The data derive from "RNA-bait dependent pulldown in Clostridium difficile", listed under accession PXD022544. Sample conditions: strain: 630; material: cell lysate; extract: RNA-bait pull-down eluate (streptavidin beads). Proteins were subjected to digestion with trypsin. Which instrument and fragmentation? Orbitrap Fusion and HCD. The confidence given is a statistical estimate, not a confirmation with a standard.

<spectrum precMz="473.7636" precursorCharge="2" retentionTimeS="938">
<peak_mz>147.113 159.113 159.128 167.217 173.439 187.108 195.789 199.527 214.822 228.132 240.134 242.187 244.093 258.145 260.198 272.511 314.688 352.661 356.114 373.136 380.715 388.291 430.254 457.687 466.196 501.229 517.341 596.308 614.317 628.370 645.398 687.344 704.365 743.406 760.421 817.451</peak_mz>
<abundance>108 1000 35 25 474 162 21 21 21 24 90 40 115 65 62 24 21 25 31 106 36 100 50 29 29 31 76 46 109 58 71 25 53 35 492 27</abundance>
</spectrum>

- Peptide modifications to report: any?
  No, none.

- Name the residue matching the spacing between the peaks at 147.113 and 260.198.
  Between the peaks lies a gap of 113.085, matching leucine or isoleucine (L/I), for which the residue mass is 113.084.

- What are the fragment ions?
  147.113 -> y(1) +K, 260.198 -> y(2) +L, 388.291 -> y(3) +K, 517.341 -> y(4) +E, 645.398 -> y(5) +Q, 760.421 -> y(6) +D, 380.715 -> y(6)++, 430.254 -> y(7)++ +V, 187.108 -> b(2) +SV, 687.344 -> b(6), 242.187 -> y(2)-H2O, 628.370 -> y(5)-NH3, 314.688 -> y(5)-NH3++, 743.406 -> y(6)-NH3, 159.113 -> a(2), 240.134 -> EK-H2O internal, 244.093 -> DQ internal, 258.145 -> EK internal, 373.136 -> DQE internal, 501.229 -> DQEK internal

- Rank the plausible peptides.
  1. SVDQEKLK, probability 0.99